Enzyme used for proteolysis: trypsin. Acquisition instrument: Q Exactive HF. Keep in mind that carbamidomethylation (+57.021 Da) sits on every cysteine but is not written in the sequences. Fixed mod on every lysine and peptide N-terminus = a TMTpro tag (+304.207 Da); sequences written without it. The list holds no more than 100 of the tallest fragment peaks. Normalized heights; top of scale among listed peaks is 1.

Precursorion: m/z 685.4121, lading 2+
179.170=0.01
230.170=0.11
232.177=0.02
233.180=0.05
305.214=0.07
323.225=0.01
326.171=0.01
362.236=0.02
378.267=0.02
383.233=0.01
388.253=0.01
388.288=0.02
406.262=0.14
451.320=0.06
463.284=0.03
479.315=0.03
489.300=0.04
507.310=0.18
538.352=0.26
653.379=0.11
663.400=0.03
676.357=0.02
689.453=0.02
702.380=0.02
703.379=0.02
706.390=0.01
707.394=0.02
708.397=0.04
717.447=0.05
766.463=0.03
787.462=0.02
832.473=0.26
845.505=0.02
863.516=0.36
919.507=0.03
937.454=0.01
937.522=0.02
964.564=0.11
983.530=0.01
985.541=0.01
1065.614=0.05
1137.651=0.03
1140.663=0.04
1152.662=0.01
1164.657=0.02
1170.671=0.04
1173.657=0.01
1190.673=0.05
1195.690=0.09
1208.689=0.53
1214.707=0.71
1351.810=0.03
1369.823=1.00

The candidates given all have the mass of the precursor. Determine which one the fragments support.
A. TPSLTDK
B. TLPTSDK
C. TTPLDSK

Chosen: C (TTPLDSK).

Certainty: confident, 99%
What each peak is: prec 1369.823, y5 863.516, b5 832.473, y2 538.352, b2 507.310, b1 406.262, y3 653.379, y6 964.564, cleaved tag 305.214, y1 451.320, b4 717.447, b2-H2O 489.300, b6 919.507, a2 479.315, y4 766.463, a4 689.453, a1 378.267, y5-H2O 845.505, internal-PLD 326.171